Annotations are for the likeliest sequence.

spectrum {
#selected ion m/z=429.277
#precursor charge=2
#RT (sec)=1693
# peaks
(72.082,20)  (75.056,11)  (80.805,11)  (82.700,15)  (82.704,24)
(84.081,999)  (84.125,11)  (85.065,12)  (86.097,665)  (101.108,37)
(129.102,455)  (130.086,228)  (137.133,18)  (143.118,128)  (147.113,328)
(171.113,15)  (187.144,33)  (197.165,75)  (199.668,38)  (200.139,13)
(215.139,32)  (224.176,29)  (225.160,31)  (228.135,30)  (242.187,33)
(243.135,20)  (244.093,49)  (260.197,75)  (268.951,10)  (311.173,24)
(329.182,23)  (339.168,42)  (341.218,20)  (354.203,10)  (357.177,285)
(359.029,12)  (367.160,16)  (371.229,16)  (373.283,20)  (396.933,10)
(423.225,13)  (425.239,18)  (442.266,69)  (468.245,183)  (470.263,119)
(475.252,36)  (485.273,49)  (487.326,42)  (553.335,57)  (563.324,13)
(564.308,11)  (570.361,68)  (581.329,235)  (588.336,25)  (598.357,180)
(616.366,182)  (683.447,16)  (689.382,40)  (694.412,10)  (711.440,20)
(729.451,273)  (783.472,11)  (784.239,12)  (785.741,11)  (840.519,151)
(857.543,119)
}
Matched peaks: 147.113: y1+ +K | 260.197: y2+ +I | 373.283: y3+ +L | 487.326: y4+ +N | 616.366: y5+ +E | 729.451: y6+ +L | 242.187: b2+ +KL | 371.229: b3+ +E | 485.273: b4+ +N | 598.357: b5+ +L | 711.440: b6+ +I | 129.102: y1-H2O+ | 130.086: y1-NH3+ | 224.176: b2-H2O+ | 225.160: b2-NH3+ | 354.203: b3-NH3+ | 468.245: b4-NH3+ | 581.329: b5-NH3+ | 694.412: b6-NH3+ | 101.108: a1+ | 570.361: a5+ | 683.447: a6+ | 857.543: p+ | 200.139: NL-CO internal | 215.139: LE-CO internal | 228.135: NL internal | 243.135: LE internal | 244.093: EN internal | 339.168: LEN-H2O internal | 341.218: NLI internal | 357.177: LEN internal | 470.263: LENL internal | 84.081: immonium K-NH3 | 86.097: immonium L/I
Likeliest peptide: KLENLIK (confident)
Mods: none; Chemical formula: C39H72N10O11; Share of listed intensity explained: 84%; Bonds covered: 6 of 6

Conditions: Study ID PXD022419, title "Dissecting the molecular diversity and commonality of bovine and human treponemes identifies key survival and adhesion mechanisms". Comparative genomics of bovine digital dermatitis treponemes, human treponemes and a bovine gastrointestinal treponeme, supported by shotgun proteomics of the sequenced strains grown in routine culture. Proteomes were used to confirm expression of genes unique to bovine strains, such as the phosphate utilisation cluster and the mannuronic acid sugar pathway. Sample conditions: organism: Treponema phagedenis; material: cell pellet. Protease for the digest: trypsin. Measured on Q Exactive.